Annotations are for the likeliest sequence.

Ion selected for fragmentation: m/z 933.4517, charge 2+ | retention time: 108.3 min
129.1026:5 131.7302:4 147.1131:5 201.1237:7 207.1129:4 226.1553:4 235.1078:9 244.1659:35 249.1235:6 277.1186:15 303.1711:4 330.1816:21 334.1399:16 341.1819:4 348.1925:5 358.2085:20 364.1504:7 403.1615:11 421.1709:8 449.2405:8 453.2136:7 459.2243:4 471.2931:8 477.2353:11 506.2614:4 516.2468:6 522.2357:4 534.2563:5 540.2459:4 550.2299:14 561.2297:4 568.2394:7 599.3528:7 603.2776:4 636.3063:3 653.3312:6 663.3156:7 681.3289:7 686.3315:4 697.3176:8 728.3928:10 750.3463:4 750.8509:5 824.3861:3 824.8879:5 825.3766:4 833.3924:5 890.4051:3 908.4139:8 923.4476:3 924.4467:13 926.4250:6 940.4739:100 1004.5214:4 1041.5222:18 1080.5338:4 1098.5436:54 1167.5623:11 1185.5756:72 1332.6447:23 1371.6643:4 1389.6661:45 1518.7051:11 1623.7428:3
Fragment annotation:
147.11 → y1
244.17 → y2
358.21 → y3
471.29 → y4
599.35 → y5
728.39 → y6
940.47 → y8
1041.52 → y9
1098.54 → y10
1185.58 → y11
1332.64 → y12
1389.67 → y13
1518.71 → y14
833.39 → y15++
201.12 → b2
348.19 → b3
477.24 → b4
534.26 → b5
681.33 → b6
825.38 → b8
926.43 → b9
129.10 → y1-H2O
226.16 → y2-H2O
341.18 → y3-NH3
923.45 → y8-NH3
1080.53 → y10-H2O
1167.56 → y11-H2O
1371.66 → y13-H2O
686.33 → y13-H2O++
750.85 → y14-H2O++
824.39 → y15-H2O++
330.18 → b3-H2O
459.22 → b4-H2O
516.25 → b5-H2O
663.32 → b6-H2O
750.35 → b7-H2O
908.41 → b9-H2O
449.24 → a4
506.26 → a5
653.33 → a6
924.45 → p-H2O++
207.11 → int. SF-CO
235.11 → int. SF
249.12 → int. FE-CO
277.12 → int. FE
334.14 → int. FEG
364.15 → int. SFE
421.17 → int. SFEG
697.32 → int. PDEQLN
824.89 → y15-H2O++ isotope
Candidate: LSFEGFSGTPDEQLNPK (99%)
Modified residues: none
Elemental formula: C83H124N20O29
Theoretical neutral mass: 1864.8843 Da
Precursor mass error: +2.4 ppm
Share of listed intensity explained: 90%
Backbone bonds with an ion: 14 of 16
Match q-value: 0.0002
Species: Drosophila melanogaster
Residues whose order the peaks leave open: L1-S2, P10-D11

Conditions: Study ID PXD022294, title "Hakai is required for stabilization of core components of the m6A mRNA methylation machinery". Source organism: Drosophila melanogaster. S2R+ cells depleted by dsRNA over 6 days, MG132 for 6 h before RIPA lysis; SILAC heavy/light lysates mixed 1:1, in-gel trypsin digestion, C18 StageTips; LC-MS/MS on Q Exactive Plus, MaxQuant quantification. For digestion, trypsin was used. Instrument: Q Exactive Plus (fragmentation by HCD).